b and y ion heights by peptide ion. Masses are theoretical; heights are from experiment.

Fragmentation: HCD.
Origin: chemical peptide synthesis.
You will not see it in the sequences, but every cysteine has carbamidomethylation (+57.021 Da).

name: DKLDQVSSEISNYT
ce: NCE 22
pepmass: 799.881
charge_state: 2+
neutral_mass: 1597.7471
msms:
  120.066: 1.1  # y1
  244.129: 3.7  # b2
  283.129: 31.5  # y2
  357.213: 2.5  # b3
  397.172: 5.9  # y3
  472.240: 5.0  # b4
  484.204: 20.3  # y4
  501.741: 1.1  # b9++
  558.283: 3.0  # b10++
  597.288: 8.3  # y5
  600.299: 7.6  # b5
  601.799: 3.2  # b11++
  658.820: 17.2  # b12++
  699.367: 37.3  # b6
  740.352: 100.0  # b13++
  786.399: 11.3  # b7
  813.362: 5.5  # y7
  873.431: 5.9  # b8
  900.395: 17.3  # y8
  999.463: 4.3  # y9
  1002.474: 14.9  # b9
  1115.558: 41.9  # b10
  1127.521: 2.6  # y10
  1202.590: 12.7  # b11
  1316.633: 28.1  # b12
  1355.633: 1.8  # y12
  1479.696: 0.7  # b13

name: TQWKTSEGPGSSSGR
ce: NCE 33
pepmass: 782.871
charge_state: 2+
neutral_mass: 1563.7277
msms:
  175.119: 3.5  # y1
  230.114: 75.8  # b2
  232.140: 1.8  # y2
  319.172: 2.6  # y3
  406.204: 6.3  # y4
  416.193: 13.7  # b3
  417.191: 2.4  # y9++
  493.237: 2.9  # y5
  544.288: 3.4  # b4
  550.258: 1.8  # y6
  575.278: 20.3  # y12++
  645.336: 7.7  # b5
  647.311: 18.5  # y7
  668.318: 33.6  # y13++
  704.332: 53.8  # y8
  732.347: 3.7  # y14++
  732.367: 3.7  # b6
  833.375: 16.1  # y9
  861.410: 4.0  # b7
  918.432: 2.1  # b8
  920.407: 54.6  # y10
  1021.454: 100.0  # y11
  1149.549: 39.8  # y12
  1159.538: 1.8  # b11
  1335.629: 31.1  # y13

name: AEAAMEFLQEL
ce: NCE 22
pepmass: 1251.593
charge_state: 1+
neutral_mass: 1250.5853
msms:
  389.203: 5.7  # y3
  474.202: 2.8  # b5
  502.287: 3.8  # y4
  603.244: 17.7  # b6
  649.356: 16.1  # y5
  750.313: 51.3  # b7
  778.398: 9.9  # y6
  863.397: 80.4  # b8
  909.439: 6.6  # y7
  980.476: 3.3  # y8
  991.455: 63.9  # b9
  1051.513: 7.1  # y9
  1120.498: 100.0  # b10

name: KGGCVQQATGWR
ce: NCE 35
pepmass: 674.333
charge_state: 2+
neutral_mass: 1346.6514
msms:
  175.119: 59.2  # y1
  186.124: 8.6  # b2
  243.145: 6.6  # b3
  361.198: 2.4  # y2
  403.176: 8.7  # b4
  418.220: 15.1  # y3
  502.244: 13.3  # b5
  519.267: 25.0  # y4
  590.305: 34.1  # y5
  630.303: 6.6  # b6
  718.363: 36.3  # y6
  758.361: 4.2  # b7
  829.398: 15.1  # b8
  846.422: 49.4  # y7
  930.446: 3.5  # b9
  945.490: 25.4  # y8
  987.468: 3.5  # b10
  1105.521: 24.2  # y9
  1162.542: 22.9  # y10
  1173.547: 3.2  # b11
  1219.564: 100.0  # y11

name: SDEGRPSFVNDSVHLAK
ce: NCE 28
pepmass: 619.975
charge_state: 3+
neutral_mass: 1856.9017
msms:
  147.113: 16.7  # y1
  203.066: 41.9  # b2
  218.150: 12.1  # y2
  234.650: 1.4  # y4++
  327.700: 6.4  # y6++
  331.234: 13.9  # y3
  332.109: 3.8  # b3
  365.162: 4.7  # b7++
  385.214: 7.6  # y7++
  438.696: 20.7  # b8++
  442.235: 18.7  # y8++
  468.293: 25.0  # y4
  488.230: 15.0  # b9++
  491.769: 10.1  # y9++
  545.231: 16.1  # b5
  565.304: 2.3  # y10++
  567.361: 14.1  # y5
  602.765: 6.8  # b11++
  654.393: 33.1  # y6
  729.316: 17.9  # b7
  735.397: 3.4  # y13++
  763.907: 41.4  # y14++
  769.420: 44.2  # y7
  820.887: 10.4  # b15++
  828.429: 76.1  # y15++
  856.405: 12.2  # b16++
  876.385: 100.0  # b8
  883.463: 89.2  # y8
  885.942: 21.9  # y16++
  975.453: 27.7  # b9
  982.532: 10.0  # y9
  1089.496: 5.0  # b10
  1204.523: 3.0  # b11
  1390.623: 6.1  # b13

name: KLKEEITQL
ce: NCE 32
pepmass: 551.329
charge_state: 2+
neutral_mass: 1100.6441
msms:
  132.102: 35.8  # y1
  242.186: 19.9  # b2
  260.160: 40.0  # y2
  314.687: 3.3  # b5++
  361.208: 24.8  # y3
  370.281: 15.6  # b3
  371.229: 18.1  # b6++
  421.753: 32.3  # b7++
  474.292: 1.5  # y4
  485.782: 51.8  # b8++
  499.324: 10.7  # b4
  628.366: 40.1  # b5
  741.451: 100.0  # b6
  842.498: 91.9  # b7
  860.472: 17.0  # y7
  970.557: 29.7  # b8
  973.556: 11.9  # y8

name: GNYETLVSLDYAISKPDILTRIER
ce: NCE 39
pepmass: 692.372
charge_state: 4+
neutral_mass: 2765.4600
msms:
  172.072: 62.5  # b2
  175.119: 75.5  # y1
  304.162: 4.7  # y2
  335.135: 22.0  # b3
  339.201: 3.6  # y8+++
  394.243: 1.9  # y6++
  450.785: 52.3  # y7++
  480.956: 4.3  # y12+++
  504.635: 4.7  # y13+++
  556.825: 68.3  # y9++
  558.989: 4.5  # y14+++
  565.225: 2.2  # b5
  620.872: 28.2  # y10++
  664.037: 7.8  # y17+++
  664.388: 100.0  # y11++
  674.394: 4.0  # y5
  720.930: 62.6  # y12++
  756.449: 75.5  # y13++
  787.478: 2.8  # y6
  837.981: 88.0  # y14++
  895.494: 61.3  # y15++
  900.562: 26.2  # y7
  952.036: 17.2  # y16++
  995.552: 56.8  # y17++
  1015.589: 2.2  # y8
  1045.086: 22.1  # y18++
  1101.628: 2.7  # y19++
  1112.642: 26.0  # y9
  1152.152: 2.8  # y20++
  1240.737: 2.9  # y10
  1327.769: 5.2  # y11
  1440.853: 2.9  # y12